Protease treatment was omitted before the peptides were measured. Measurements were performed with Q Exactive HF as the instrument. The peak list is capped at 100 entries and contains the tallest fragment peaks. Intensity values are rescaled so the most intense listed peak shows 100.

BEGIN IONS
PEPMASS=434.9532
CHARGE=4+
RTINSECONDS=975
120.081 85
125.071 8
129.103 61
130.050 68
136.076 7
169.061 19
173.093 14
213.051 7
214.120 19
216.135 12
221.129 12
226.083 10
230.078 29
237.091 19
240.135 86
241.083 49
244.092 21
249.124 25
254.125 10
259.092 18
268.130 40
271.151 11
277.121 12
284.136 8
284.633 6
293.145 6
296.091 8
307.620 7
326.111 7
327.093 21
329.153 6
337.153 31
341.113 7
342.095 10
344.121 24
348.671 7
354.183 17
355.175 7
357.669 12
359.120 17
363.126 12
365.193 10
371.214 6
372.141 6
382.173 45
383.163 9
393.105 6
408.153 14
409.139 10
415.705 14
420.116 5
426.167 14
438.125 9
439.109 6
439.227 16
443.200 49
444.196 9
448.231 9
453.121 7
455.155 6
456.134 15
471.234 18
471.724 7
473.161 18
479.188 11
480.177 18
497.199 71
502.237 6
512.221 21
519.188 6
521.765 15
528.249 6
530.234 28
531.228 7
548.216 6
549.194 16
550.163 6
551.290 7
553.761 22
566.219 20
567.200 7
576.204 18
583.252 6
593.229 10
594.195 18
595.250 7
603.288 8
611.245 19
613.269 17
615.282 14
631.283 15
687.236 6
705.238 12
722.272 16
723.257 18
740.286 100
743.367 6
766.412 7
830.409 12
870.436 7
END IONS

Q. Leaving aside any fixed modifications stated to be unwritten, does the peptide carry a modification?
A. Yes. What should be reported: oxidation on M14.

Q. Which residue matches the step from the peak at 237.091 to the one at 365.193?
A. A difference of 128.102 is observed; it matches lysine (K), residue mass 128.095.

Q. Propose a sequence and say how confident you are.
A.
1. NRGDSTFESKSYKM(+15.99)A (99%)

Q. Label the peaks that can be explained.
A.
m/z 120.08: imm. F
m/z 136.08: b2^2
m/z 173.09: y2-CH4SO
m/z 237.09: y2
m/z 254.13: b2-NH3
m/z 271.15: b2
m/z 329.15: int RGD
m/z 365.19: y3
m/z 415.71: y7^2
m/z 426.17: b4-NH3
m/z 443.20: b4
m/z 444.20: b4 isotope
m/z 471.23: y8-H2O^2
m/z 471.72: y8-NH3^2
m/z 502.24: a5
m/z 512.22: b5-H2O
m/z 521.77: y9-CH4SO^2
m/z 528.25: y4
m/z 530.23: b5
m/z 551.29: y5-CH4SO
m/z 553.76: y9^2
m/z 603.29: a6
m/z 613.27: b6-H2O
m/z 615.28: y5
m/z 631.28: b6
m/z 743.37: y6
m/z 766.41: y7-CH4SO
m/z 830.41: y7

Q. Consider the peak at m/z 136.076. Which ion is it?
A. mz=136.076; ion=b2^2; description=the first 2 residues (NR), charge 2+